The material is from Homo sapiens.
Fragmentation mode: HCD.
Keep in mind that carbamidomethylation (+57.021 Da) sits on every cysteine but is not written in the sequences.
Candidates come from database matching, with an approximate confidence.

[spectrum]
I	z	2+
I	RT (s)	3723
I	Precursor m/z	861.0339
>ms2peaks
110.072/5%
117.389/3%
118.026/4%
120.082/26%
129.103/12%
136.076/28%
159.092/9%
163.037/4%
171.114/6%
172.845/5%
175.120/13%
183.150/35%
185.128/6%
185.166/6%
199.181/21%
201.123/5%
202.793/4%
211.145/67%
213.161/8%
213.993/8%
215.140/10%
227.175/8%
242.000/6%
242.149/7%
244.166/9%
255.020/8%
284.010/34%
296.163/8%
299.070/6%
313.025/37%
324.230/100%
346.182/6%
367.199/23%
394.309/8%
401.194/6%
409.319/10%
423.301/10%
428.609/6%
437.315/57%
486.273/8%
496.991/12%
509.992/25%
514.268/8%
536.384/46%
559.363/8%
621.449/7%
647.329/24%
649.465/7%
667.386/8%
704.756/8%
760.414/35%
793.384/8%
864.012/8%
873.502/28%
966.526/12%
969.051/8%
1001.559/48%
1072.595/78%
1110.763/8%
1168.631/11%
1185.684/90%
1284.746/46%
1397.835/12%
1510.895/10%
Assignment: PLLLVLAQLINMNLR
Reliability: high, 99%
PTMs: none | Chemical formula: C79H141N21O19S | Intensity explained: 63% | Source protein: UDP-glucose:glycoprotein glucosyltransferase 1 (UGGT1, Q9NYU2) | Precursor neutral mass: 1720.053 Da | Residues whose order the peaks leave open: P1-L2, N11-L14
What each peak is:
324.230: b3
1185.684: y10
1072.595: y9
211.145: b2
437.315: b4
1001.559: y8
536.384: b5
1284.746: y11
183.150: a2
760.414: y6
873.502: y7
647.329: y5
199.181: int LL-CO
175.120: y1
1397.835: y12
409.319: a4
227.175: int LL
213.161: int LV
242.149: int QL
649.465: b6
185.166: int LV-CO
185.128: int LA